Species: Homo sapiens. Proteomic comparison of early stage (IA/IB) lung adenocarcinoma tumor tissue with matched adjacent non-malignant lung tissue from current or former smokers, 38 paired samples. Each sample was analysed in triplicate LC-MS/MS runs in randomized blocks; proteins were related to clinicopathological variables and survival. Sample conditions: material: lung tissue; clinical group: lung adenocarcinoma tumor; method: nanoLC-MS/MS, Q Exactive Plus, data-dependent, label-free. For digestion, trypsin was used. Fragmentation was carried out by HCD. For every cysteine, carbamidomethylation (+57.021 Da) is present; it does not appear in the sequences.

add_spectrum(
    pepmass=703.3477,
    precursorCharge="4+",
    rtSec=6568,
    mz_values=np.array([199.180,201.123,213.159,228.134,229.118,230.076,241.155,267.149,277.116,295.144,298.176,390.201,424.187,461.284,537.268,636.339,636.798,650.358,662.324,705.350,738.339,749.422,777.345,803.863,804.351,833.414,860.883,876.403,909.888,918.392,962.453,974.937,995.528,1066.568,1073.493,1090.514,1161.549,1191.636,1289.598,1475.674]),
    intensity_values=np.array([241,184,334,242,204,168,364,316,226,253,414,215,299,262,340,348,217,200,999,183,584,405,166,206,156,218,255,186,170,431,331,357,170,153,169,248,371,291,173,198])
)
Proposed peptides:
  VIFFELILDNMGEQAQEQEDWKK (0.99)
PTMs: none; Molecular formula: C127H192N30O40S; Monoisotopic mass: 2809.3633 Da; Precursor error: -0.6 ppm; Backbone bonds with an ion: 15 of 22; Protein: Transmembrane emp24 domain-containing protein 5 (TMED5, Q9Y3A6); Protein positions: 119-141; Organism: Homo sapiens; Order not fixed by the main ion series: V1-I2, F3-E5, G12-E13, E19-D20, W21-K23
Peak assignments: internal LD-CO at 201.12; b2 at 213.16; internal LD at 229.12; internal DN at 230.08; internal FF-CO at 267.15; internal FE at 277.12; internal FF at 295.14; internal FEL at 390.20; internal FFE at 424.19; y3 at 461.28; internal IFFE at 537.27; b5 at 636.34; y10-NH3++ at 636.80; y5 at 705.35; y12++ at 738.34; b6 at 749.42; y13++ at 803.86; y6 at 833.41; y14++ at 860.88; y15-NH3++ at 909.89; y15++ at 918.39; y7 at 962.45; y16++ at 974.94; y8-NH3 at 1073.49; y8 at 1090.51; y9 at 1161.55; y10 at 1289.60; y12 at 1475.67